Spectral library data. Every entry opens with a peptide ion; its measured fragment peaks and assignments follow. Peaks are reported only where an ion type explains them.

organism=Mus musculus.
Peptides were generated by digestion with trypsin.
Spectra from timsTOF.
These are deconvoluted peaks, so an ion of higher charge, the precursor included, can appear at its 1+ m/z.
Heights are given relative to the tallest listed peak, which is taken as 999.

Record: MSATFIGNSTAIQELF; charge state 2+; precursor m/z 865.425
1194.578 = 122 [b12]
1081.491 = 153 [b11]
1063.486 = 749 [b11-H2O]
992.456 = 151 [b10-H2O]
651.314 = 219 [b6]
633.307 = 216 [b6-H2O]
538.230 = 203 [b5]
518.261 = 292 [y4-H2O]
442.228 = 121 [internal-AIQE]
407.193 = 140 [internal-SATF]
391.164 = 188 [b4]
373.154 = 251 [b4-H2O]
372.185 = 158 [internal-IGNS]
371.194 = 485 [internal-IQE]
353.183 = 98 [internal-IQE-H2O]
290.117 = 99 [b3]
279.170 = 530 [y2]
272.105 = 279 [b3-H2O]
219.080 = 138 [b2]
166.086 = 677 [y1]
120.081 = 999 [immonium F]
Match confidence: almost certain

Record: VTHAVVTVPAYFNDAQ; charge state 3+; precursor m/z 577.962
807.479 = 61 [b8]
789.464 = 139 [b8-H2O]
708.408 = 87 [b7]
708.302 = 116 [internal-PAYFND]
690.397 = 282 [b7-H2O]
607.358 = 86 [b6]
508.289 = 204 [b5]
490.270 = 67 [b5-H2O]
409.220 = 190 [b4]
377.145 = 39 [internal-FND]
338.184 = 77 [b3]
332.160 = 98 [internal-PAY]
262.118 = 39 [internal-FN]
230.077 = 39 [internal-ND]
209.104 = 42 [internal-HA]
201.123 = 73 [b2]
197.128 = 58 [internal-VP]
173.129 = 68 [a2]
171.113 = 112 [internal-AV]
169.097 = 106 [internal-PA]
147.076 = 368 [y1]
143.118 = 94 [internal-AV-CO]
141.102 = 52 [internal-PA-CO]
136.076 = 330 [immonium Y]
130.050 = 272 [y1-NH3]
120.081 = 999 [immonium F]
Match confidence: almost certain